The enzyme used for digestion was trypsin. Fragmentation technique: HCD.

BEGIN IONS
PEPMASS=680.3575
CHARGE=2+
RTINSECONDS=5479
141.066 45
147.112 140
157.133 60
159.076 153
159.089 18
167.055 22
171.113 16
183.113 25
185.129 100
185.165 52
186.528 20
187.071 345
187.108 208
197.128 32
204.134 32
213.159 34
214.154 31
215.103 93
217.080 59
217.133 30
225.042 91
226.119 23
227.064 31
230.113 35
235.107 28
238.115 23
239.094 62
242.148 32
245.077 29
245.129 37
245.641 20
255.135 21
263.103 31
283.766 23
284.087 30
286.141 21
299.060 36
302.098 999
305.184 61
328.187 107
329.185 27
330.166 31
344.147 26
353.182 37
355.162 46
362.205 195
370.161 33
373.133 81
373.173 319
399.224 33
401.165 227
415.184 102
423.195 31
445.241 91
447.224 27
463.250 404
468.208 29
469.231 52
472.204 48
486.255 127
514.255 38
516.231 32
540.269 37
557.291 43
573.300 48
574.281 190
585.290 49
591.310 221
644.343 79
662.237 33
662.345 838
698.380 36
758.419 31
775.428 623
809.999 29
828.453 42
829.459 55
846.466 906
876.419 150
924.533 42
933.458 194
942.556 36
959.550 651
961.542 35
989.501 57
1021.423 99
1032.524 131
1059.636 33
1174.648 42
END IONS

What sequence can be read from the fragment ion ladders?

A neutral mass of 1358.700 Da follows from the precursor at m/z 680.3575 with charge 2+.

y series, read from the C-terminus, beginning at water plus a proton (19.018):
y1 147.112: +128.094 = K
y2 204.134: +57.022 = G
y3 305.184: +101.050 = T
y4 362.205: +57.021 = G
y5 463.250: +101.045 = T
y6 591.310: +128.060 = Q
y7 662.345: +71.035 = A
y8 775.428: +113.083 = L/I
y9 846.466: +71.038 = A
y10 959.550: +113.084 = L/I
Intact peptide (MH+) less the final y ion: 400.16 = a gap, left open

b ions read from the N-terminal end; the starting point is a proton (1.007):
b? 187.071: +186.064 = a gap (could be W, or A + D, or E + G, in either order)
b? 302.098: +115.027 = D
b? 401.165: +99.067 = V
b? 514.255: +113.090 = L/I
b? 585.290: +71.035 = A
b? 698.380: +113.090 = L/I

So far the sequence reads <gap 186.064>DVLALAQTGTGK, with masses in place of the unread parts. Any L could be I.

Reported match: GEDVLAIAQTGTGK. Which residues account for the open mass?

186.064 Da is GE, whose residues add up to 186.064.
Total: 1358.704 Da calculated, 1358.700 Da from the precursor.

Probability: 99%
Annotation:
147.11: y1 +K
204.13: y2 +G
305.18: y3 +T
362.21: y4 +G
463.25: y5 +T
591.31: y6 +Q
662.35: y7 +A
775.43: y8 +I
846.47: y9 +A
959.55: y10 +L
187.07: b2 +GE
302.10: b3 +D
401.17: b4 +V
514.26: b5 +L
585.29: b6 +A
698.38: b7 +I
187.11: y2-NH3
445.24: y5-H2O
573.30: y6-H2O
574.28: y6-NH3
644.34: y7-H2O
828.45: y9-H2O
284.09: b3-H2O
159.08: a2
373.17: a4
486.26: a5
557.29: a6
157.13: internal LA-CO
185.13: internal LA
185.17: internal VL-CO
213.16: internal VL
215.10: internal DV
217.08: internal ED-CO
227.06: internal ED-H2O
230.11: internal QT
245.08: internal ED
328.19: internal DVL
344.15: internal EDV
399.22: internal DVLA